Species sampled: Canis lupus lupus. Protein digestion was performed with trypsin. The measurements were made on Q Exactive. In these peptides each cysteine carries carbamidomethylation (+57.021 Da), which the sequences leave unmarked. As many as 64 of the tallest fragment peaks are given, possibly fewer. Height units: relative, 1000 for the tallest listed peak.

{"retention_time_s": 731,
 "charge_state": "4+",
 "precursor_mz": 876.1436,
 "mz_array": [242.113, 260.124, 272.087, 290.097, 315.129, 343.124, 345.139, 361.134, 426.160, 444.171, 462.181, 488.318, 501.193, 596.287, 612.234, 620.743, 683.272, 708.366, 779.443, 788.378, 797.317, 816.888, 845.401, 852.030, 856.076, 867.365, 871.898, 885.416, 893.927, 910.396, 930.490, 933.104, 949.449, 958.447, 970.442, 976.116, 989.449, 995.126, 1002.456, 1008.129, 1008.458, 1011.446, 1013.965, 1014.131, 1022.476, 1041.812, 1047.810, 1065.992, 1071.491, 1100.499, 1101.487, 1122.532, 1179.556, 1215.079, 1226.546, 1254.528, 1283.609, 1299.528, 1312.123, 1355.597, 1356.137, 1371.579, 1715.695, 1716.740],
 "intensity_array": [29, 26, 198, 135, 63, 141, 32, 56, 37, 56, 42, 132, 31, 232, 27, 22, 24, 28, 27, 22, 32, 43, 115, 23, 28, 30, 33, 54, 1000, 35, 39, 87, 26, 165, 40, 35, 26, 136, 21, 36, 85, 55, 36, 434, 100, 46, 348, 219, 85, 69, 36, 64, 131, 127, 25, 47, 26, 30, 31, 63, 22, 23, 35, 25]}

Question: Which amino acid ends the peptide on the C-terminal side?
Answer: Arginine (R).

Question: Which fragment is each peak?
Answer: 488.318 -> y4, 930.490 -> y8, 708.366 -> y12(2+), 788.378 -> y13(2+) +C, 816.888 -> y14(2+) +G, 845.401 -> y15(2+) +G, 893.927 -> y16(2+) +P, 596.287 -> y16(3+), 958.447 -> y17(2+) +E, 1022.476 -> y18(2+) +Q, 1065.992 -> y19(2+) +S, 1122.532 -> y20(2+) +L, 1179.556 -> y21(2+) +N, 1215.079 -> y22(2+) +A, 1283.609 -> y23(2+) +H, 856.076 -> y23(3+), 1312.123 -> y24(2+) +G, 933.104 -> y26(3+) +SS, 976.116 -> y27(3+) +E, 995.126 -> y28(3+) +G, 1014.131 -> y29(3+) +G, 1047.810 -> y30(3+) +T, 1071.491 -> y31(3+) +A, 1100.499 -> y32(3+) +S, 290.097 -> b3 +SDS, 361.134 -> b4 +A, 462.181 -> b5 +T, 1371.579 -> b15, 1715.695 -> b18 +SQE, 885.416 -> y16-NH3(2+), 949.449 -> y17-H2O(2+), 1013.965 -> y18-NH3(2+), 272.087 -> b3-H2O, 343.124 -> b4-H2O, 444.171 -> b5-H2O, 501.193 -> b6-H2O, 620.743 -> b14-H2O(2+), 242.113 -> internal-SAT-H2O, 260.124 -> internal-SAT, 345.139 -> internal-SQE

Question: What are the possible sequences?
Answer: SDSATGGESSGHANLSQEPGGCSNQRPTEDLTVR 0.99

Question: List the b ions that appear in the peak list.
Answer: b3, b4, b5, b15 and b18.

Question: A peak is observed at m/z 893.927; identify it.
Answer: At m/z 893.927: y16(2+), corresponding to the last 16 residues (PGGCSNQRPTEDLTVR), charge 2+.

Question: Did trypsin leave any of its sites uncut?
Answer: The peptide contains none.